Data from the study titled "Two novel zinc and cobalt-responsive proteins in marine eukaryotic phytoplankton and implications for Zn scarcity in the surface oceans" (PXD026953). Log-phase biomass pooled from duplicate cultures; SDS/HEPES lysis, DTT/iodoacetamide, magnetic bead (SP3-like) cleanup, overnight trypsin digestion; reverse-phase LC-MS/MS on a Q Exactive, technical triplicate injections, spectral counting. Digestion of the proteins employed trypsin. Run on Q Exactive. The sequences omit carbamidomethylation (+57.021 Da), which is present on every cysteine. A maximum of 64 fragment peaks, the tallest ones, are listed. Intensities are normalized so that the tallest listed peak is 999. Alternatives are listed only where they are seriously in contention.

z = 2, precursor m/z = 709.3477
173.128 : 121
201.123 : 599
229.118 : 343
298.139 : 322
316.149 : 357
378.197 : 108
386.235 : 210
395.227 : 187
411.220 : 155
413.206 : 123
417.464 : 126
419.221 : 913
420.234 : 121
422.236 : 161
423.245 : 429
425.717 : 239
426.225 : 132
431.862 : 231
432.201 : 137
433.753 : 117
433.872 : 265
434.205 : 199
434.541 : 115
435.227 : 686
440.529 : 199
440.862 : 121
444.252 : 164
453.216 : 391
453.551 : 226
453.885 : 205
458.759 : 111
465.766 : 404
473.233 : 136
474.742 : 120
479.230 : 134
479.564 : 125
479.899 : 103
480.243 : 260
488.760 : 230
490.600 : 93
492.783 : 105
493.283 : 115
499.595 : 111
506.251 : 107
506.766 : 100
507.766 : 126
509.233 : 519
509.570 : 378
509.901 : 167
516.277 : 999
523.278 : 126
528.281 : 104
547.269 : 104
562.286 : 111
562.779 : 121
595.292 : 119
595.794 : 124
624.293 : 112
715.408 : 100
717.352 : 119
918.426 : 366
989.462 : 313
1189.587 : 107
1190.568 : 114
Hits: {"DLSLASNTTHSSGK": "good, 90%"}
Modified residues: none
Theoretical neutral mass: 1416.6845 Da
Error: -2.6 ppm
Cleavages seen: 6 of 13
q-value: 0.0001
Protein match: Uncharacterized protein (THAPSDRAFT_25918, B8BQH4)
Location: 189-202
Observed mass: 1416.681 Da
Matched peaks:
a2: 201.123
b2: 229.118
b3-H2O: 298.139
b3: 316.149
y4: 378.197
b4-H2O: 411.220
y12²⁺: 595.292
y12²⁺ M+1: 595.794
y7: 717.352
y9: 918.426
y10: 989.462
y12: 1189.587